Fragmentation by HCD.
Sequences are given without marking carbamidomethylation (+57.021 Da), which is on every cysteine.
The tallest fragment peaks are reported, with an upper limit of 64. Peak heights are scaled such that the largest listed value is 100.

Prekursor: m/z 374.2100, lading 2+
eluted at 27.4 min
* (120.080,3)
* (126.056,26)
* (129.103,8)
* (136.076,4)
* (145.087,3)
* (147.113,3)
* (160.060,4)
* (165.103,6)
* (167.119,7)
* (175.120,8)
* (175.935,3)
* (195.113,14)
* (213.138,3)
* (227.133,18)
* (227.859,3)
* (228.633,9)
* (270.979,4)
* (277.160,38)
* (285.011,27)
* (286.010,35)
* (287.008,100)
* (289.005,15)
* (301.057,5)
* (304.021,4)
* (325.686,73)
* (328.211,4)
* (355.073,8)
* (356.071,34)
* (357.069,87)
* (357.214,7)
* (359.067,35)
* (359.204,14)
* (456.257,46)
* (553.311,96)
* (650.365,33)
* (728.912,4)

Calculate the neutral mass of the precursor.
Evaluating 2 × (m/z − 1.00728) gives 746.405 Da.

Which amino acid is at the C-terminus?
R = arginine.

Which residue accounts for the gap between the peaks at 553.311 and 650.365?
The gap equals 97.054 and corresponds to proline (P), which has a residue mass of 97.053.

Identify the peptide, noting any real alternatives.
PPPPPSR
Assignment confidence: 0.99

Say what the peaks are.
167.119 = a(2)+, 175.120 = y(1)+, 195.113 = b(2)+, 228.633 = y(4)++, 277.160 = y(5)++, 325.686 = y(6)++, 359.204 = y(3)+, 456.257 = y(4)+, 553.311 = y(5)+, 650.365 = y(6)+